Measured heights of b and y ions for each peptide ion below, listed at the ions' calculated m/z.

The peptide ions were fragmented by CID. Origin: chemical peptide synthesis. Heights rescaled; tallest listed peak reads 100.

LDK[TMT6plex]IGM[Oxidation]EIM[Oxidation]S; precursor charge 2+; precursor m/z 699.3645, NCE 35
253.085 Th / 13 "y2"
366.169 Th / 6 "y3"
495.212 Th / 2 "y4"
516.784 Th / 10 "b7^2"
573.326 Th / 28 "b8^2"
585.309 Th / 9 "y8^2"
586.376 Th / 23 "b3"
642.247 Th / 4 "y5"
646.843 Th / 100 "b9^2"
756.482 Th / 4 "b5"
812.353 Th / 9 "y7"
903.517 Th / 8 "b6"
1032.560 Th / 16 "b7"
1145.644 Th / 45 "b8"
1169.611 Th / 3 "y8"

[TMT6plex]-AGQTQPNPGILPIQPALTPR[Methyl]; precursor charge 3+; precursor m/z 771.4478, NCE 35
286.187 Th / 2 "y2"
387.235 Th / 6 "y3"
398.737 Th / 2 "y7^2"
486.287 Th / 1 "b3"
503.806 Th / 40 "y9^2"
560.348 Th / 23 "y10^2"
571.356 Th / 1 "y5"
587.335 Th / 2 "b4"
616.890 Th / 1 "y11^2"
645.401 Th / 7 "y12^2"
668.409 Th / 29 "y6"
693.927 Th / 20 "y13^2"
715.394 Th / 47 "b5"
750.948 Th / 14 "y14^2"
796.468 Th / 9 "y7"
799.475 Th / 12 "y15^2"
909.552 Th / 3 "y8"
926.489 Th / 26 "b7"
1006.604 Th / 100 "y9"
1080.564 Th / 5 "b9"
1119.688 Th / 15 "y10"
1193.648 Th / 14 "b10"
1232.772 Th / 1 "y11"
1306.732 Th / 23 "b11"
1386.847 Th / 1 "y13"

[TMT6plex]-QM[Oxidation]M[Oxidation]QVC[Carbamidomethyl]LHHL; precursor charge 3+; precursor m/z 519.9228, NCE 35
269.161 Th / 14 "y2"
340.171 Th / 14 "y5^2"
358.229 Th / 38 "b1"
389.705 Th / 7 "y6^2"
406.220 Th / 21 "y3"
453.734 Th / 14 "y7^2"
505.264 Th / 45 "b2"
645.304 Th / 10 "b8^2"
652.300 Th / 14 "b3"
679.334 Th / 100 "y5"
713.833 Th / 14 "b9^2"
778.403 Th / 31 "y6"
780.358 Th / 31 "b4"
879.427 Th / 7 "b5"
906.461 Th / 7 "y7"

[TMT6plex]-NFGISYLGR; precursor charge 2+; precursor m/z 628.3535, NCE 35
232.140 Th / 5 "y2"
298.164 Th / 8 "y5^2"
344.213 Th / 61 "b1"
345.224 Th / 14 "y3"
491.282 Th / 41 "b2"
508.288 Th / 15 "y4"
548.303 Th / 38 "b3"
595.320 Th / 41 "y5"
661.387 Th / 54 "b4"
708.404 Th / 12 "y6"
748.419 Th / 63 "b5"
765.425 Th / 69 "y7"
911.482 Th / 66 "b6"
912.494 Th / 100 "y8"
1024.567 Th / 51 "b7"
1081.588 Th / 48 "b8"